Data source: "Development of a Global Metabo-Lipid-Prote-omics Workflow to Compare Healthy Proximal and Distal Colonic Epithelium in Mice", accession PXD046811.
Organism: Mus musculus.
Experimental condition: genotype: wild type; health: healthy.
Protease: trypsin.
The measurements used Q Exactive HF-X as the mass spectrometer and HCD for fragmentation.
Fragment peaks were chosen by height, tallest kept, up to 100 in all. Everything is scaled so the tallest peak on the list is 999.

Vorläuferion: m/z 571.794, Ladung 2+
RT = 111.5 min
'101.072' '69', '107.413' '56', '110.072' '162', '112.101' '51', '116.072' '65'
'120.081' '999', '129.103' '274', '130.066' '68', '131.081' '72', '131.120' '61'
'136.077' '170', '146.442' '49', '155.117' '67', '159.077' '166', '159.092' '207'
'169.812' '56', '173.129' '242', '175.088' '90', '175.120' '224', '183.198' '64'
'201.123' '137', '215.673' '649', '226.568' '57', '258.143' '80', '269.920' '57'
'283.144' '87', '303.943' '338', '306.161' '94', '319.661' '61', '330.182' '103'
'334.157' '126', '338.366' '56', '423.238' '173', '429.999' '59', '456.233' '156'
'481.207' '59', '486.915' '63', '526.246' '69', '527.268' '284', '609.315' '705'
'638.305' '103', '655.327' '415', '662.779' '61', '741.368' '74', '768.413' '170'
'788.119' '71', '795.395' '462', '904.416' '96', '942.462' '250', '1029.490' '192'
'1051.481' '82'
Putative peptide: LSFWWFTR, probability 0.99
Formula: C59H75N13O11
Theoretical neutral mass: 1141.5709 Da
Share of listed intensity explained: 46%
Bonds covered: 6 of 7
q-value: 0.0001
Protein match: ATP-binding cassette sub-family C member 3 (Abcc3, B2RX12)
Residues: 218-225
Observed mass: 1141.573 Da
Peaks accounted for: 175.120 = y1, 423.238 = y3, 609.315 = y4, 795.395 = y5, 942.462 = y6, 1029.490 = y7, 201.123 = b2, 330.182 = b3-H2O, 173.129 = a2, 306.161 = int. FW-CO, 334.157 = int. FW, 120.081 = imm(F), 159.092 = imm(W)